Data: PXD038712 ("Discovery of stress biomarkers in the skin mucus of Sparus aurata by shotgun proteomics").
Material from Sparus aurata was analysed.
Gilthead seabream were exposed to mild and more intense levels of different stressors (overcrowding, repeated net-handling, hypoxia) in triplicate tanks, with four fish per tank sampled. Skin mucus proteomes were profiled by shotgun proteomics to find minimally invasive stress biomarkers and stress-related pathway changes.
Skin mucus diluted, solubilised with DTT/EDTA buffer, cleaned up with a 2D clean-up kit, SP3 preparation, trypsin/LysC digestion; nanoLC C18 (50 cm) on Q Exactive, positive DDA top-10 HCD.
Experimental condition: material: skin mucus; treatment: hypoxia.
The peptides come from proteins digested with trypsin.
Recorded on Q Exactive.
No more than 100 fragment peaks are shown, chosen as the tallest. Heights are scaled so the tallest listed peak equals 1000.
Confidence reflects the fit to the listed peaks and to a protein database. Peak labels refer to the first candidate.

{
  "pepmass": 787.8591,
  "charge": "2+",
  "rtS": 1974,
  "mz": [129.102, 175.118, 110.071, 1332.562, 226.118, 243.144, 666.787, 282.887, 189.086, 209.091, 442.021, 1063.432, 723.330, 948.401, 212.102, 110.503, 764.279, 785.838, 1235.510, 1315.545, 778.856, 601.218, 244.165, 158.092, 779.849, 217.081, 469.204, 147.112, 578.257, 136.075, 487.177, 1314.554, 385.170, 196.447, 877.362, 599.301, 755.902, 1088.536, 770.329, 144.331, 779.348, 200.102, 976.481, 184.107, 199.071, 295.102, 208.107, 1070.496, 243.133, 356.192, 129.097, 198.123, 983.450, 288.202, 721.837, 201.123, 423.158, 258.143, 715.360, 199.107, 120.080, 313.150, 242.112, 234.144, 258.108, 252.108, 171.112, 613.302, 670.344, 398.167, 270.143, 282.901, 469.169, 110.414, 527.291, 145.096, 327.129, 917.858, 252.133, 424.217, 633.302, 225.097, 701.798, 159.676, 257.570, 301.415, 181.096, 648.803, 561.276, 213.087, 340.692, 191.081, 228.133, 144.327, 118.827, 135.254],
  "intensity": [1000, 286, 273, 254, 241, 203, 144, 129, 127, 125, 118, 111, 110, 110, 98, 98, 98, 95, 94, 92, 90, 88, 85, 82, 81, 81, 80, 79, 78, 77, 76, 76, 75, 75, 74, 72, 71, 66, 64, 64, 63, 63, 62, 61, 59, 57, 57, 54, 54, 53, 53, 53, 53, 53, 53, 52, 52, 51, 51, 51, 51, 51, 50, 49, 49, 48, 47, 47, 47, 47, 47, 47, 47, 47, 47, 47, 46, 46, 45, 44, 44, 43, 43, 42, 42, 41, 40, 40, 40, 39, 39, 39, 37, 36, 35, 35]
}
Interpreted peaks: y4 at 487.177; y5 at 601.218; y6 at 764.279; y7 at 877.362; y8 at 948.401; y9 at 1063.432; y11 at 1235.510; y12 at 1332.562; y12^2 at 666.787; b2 at 243.144; b10 at 1088.536; b11^2 at 613.302; y4-H2O at 469.169; y12-H2O at 1314.554; y12-NH3 at 1315.545; b2-NH3 at 226.118; b4-NH3 at 424.217; precursor-H2O^2 at 778.856; precursor-NH3^2 at 779.348; internal-PTA-H2O at 252.133; internal-ADA at 258.108; internal-PTA at 270.143; internal-NPT at 313.150; internal-PTAD at 385.170; immonium H at 110.071; immonium Y at 136.075; precursor-NH3^2 isotope at 779.849
Proposed sequence: KNPTADALYNHSED, 99%
PTMs: none | Calculated mass: 1573.7009 Da | Mass error: +1.8 ppm | Share of listed intensity explained: 34% | Bond coverage: 9 of 13 | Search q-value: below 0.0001 | From protein: EH-domain containing 4 (ehd4, A0A671V8X3) | Location: 533-546 | Taxon: Sparus aurata | Neutral mass: 1573.704 Da